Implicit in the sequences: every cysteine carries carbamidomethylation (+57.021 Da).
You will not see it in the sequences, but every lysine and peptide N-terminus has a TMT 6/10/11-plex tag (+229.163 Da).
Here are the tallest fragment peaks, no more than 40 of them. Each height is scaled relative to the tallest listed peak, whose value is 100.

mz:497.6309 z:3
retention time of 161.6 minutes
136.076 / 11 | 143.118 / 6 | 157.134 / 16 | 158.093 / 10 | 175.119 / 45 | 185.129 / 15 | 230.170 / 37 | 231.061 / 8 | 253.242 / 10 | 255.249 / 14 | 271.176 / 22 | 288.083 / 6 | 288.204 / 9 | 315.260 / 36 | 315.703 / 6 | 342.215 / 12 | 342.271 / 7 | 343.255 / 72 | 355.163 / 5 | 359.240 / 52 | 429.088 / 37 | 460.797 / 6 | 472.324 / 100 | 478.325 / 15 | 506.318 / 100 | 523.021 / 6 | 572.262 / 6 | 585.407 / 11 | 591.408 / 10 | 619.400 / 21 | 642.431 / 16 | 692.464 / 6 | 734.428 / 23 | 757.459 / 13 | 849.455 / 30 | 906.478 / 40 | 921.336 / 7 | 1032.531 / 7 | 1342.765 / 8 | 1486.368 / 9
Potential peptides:
  IYIDDGLLALR (confidence 0.99)
Modified residues: only the fixed ones
Calculated mass: 1489.8707 Da
Share of listed intensity explained: 84%
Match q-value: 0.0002
Order taken from the database: none
Interpreted peaks:
136.076 / 11 "imm Y" | 143.118 / 6 "?" | 157.134 / 16 "int. LA-CO" | 158.093 / 10 "y1-NH3" | 175.119 / 45 "y1" | 185.129 / 15 "int. LA" | 230.170 / 37 "cleaved tag" | 231.061 / 8 "int. DD" | 253.242 / 10 "?" | 255.249 / 14 "?" | 271.176 / 22 "y2-NH3" | 288.083 / 6 "int. DDG" | 288.204 / 9 "y2" | 315.260 / 36 "a1" | 315.703 / 6 "?" | 342.215 / 12 "y3-NH3" | 342.271 / 7 "?" | 343.255 / 72 "b1" | 355.163 / 5 "?" | 359.240 / 52 "y3" | 429.088 / 37 "?" | 460.797 / 6 "?" | 472.324 / 100 "y4" | 478.325 / 15 "a2" | 506.318 / 100 "b2" | 523.021 / 6 "?" | 572.262 / 6 "?" | 585.407 / 11 "y5" | 591.408 / 10 "a3" | 619.400 / 21 "b3" | 642.431 / 16 "y6" | 692.464 / 6 "?" | 734.428 / 23 "b4" | 757.459 / 13 "y7" | 849.455 / 30 "b5" | 906.478 / 40 "b6" | 921.336 / 7 "?" | 1032.531 / 7 "?" | 1342.765 / 8 "?" | 1486.368 / 9 "?"

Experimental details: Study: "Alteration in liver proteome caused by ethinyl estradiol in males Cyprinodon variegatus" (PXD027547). The sample is from Cyprinodon variegatus. The sample: run type: fraction series; material: liver; sex: male; TMT mix: 5 ethinyl estradiol 100 ng/L pools and 5 solvent control (DMSO) pools; time: 7 days exposure. Protease for the digest: trypsin. Spectra from LTQ Orbitrap Elite.